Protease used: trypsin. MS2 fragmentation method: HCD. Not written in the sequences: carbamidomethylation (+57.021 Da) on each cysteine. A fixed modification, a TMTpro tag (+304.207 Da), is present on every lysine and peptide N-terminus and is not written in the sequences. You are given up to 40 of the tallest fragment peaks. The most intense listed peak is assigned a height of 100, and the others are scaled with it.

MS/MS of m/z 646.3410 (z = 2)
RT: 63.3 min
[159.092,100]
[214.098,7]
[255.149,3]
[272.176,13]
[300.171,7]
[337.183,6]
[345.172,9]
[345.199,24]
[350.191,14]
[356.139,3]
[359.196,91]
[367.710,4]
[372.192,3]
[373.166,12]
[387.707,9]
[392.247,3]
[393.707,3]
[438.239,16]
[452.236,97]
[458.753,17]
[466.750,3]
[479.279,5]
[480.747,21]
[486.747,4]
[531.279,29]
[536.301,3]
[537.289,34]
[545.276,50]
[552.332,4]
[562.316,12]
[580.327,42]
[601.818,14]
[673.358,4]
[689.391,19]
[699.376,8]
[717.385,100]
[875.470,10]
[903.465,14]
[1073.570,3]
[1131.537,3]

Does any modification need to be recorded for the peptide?
No, there is none to report.

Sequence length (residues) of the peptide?
The peptide has 8 residues.

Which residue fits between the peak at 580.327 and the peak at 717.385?
Measured gap 137.058 versus residue mass 137.059: a match to histidine (H).

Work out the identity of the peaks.
- immonium W, 159.092
- internal WL-CO, 272.176
- internal WL, 300.171
- internal WW-CO, 345.172
- b4-H2O++, 350.191
- b4++, 359.196
- internal WW, 373.166
- b1+, 392.247
- b5++, 452.236
- b2+, 479.279
- b6++, 545.276
- a3+, 552.332
- b3-H2O+, 562.316
- b3+, 580.327
- b7++, 601.818
- a4+, 689.391
- b4-H2O+, 699.376
- b4+, 717.385
- a5+, 875.470
- b5+, 903.465

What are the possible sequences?
1) SSTHWWLA (0.99)

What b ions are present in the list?
b1, b2, b3, b4, b5, b6 and b7.

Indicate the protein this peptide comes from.
NCK-interacting protein with SH3 domain (Nckipsd, Q9ESJ4), residues 30 to 37.